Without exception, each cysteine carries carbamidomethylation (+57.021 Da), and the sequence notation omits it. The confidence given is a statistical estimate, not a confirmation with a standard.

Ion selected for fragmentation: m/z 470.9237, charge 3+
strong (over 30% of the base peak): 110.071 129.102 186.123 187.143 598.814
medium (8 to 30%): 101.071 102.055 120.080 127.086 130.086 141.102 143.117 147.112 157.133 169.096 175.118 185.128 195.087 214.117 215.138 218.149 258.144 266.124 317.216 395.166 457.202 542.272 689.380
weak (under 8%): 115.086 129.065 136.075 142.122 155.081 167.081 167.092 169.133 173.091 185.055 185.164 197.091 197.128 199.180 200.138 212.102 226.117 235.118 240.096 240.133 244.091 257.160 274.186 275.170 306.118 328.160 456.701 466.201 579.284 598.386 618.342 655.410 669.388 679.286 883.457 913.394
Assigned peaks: 101.071 is immonium Q, 102.055 is immonium E, 110.071 is immonium H, 129.102 is y1-H2O, 130.086 is y1-NH3, 147.112 is y1, 157.133 is IA-CO internal, 167.092 is GH-CO internal, 185.128 is IA internal, 187.143 is a2, 195.087 is GH internal, 197.128 is b2-H2O, 215.138 is b2, 257.160 is y2-H2O, 258.144 is y2-NH3, 266.124 is GHA internal, 275.170 is y2, 395.166 is AEGH internal, 542.272 is y10++, 598.814 is y11++, 618.342 is y5, 689.380 is y6, 883.457 is y8
Peptide matches:
1. TLIAEGHALTEQK | secure
Modified residues: none
Molecular formula: C61H103N17O21
Calculated mass: 1409.7514 Da
Precursor error: -1.5 ppm

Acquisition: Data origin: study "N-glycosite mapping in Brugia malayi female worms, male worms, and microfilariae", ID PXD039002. The sample originates from Brugia malayi. Sample details: material: whole worms; time: adult male; treatment: PNGase F deglycosylation in 18O water; extract: total tryptic peptides (no enrichment). The sample was digested using trypsin. Acquisition instrument: Q Exactive.